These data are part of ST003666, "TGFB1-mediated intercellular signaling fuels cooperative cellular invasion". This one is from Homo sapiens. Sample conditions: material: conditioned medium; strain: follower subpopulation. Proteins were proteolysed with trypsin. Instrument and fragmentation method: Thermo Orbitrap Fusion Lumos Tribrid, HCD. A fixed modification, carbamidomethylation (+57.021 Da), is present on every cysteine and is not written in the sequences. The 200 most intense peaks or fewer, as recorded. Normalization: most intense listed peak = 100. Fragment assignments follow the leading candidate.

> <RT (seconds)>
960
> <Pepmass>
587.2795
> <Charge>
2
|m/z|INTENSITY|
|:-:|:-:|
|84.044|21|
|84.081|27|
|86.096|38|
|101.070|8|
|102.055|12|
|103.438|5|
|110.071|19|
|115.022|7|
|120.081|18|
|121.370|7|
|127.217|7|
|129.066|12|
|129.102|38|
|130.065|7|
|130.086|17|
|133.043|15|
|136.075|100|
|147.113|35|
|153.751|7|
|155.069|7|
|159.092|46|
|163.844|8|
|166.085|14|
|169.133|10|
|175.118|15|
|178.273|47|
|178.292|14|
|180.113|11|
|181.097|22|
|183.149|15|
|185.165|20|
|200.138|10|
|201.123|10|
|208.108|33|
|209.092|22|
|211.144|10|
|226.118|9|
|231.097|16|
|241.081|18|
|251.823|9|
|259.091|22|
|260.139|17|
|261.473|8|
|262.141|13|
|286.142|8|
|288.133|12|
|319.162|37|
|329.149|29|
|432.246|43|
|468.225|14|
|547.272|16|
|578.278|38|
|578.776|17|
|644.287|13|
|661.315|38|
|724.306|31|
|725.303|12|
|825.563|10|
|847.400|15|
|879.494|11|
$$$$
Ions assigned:
- 159.092: immonium W
- 432.246: y4
- 661.315: y6
- 129.102: y1-H2O
- 86.096: immonium L/I
- 578.278: precursor-H2O++
- 319.162: y3
- 147.113: y1
- 208.108: b2-H2O
- 724.306: b6-H2O
- 84.081: immonium K-NH3
- 209.092: b2-NH3
- 84.044: immonium Q-NH3
- 130.086: y1-NH3
- 578.776: precursor-H2O++ 13C
- 547.272: y5
- 847.400: y7
- 262.141: y2
- 644.287: y6-NH3
- 725.303: b6-H2O 13C
- 226.118: b2
- 101.070: a1
- 286.142: DLG internal
Top candidate: QPTWNDLGDK (firm, 99%)
Molecular formula: C51H76N14O18; Mass error: -1.5 ppm; Intensity explained: 49%; Bond coverage: 8 of 9; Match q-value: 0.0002; From protein: Thioredoxin domain-containing protein 5 (TXNDC5, Q8NBS9); Termini: one end was not made by the enzyme; Order not shown by the fragments: Q1-P2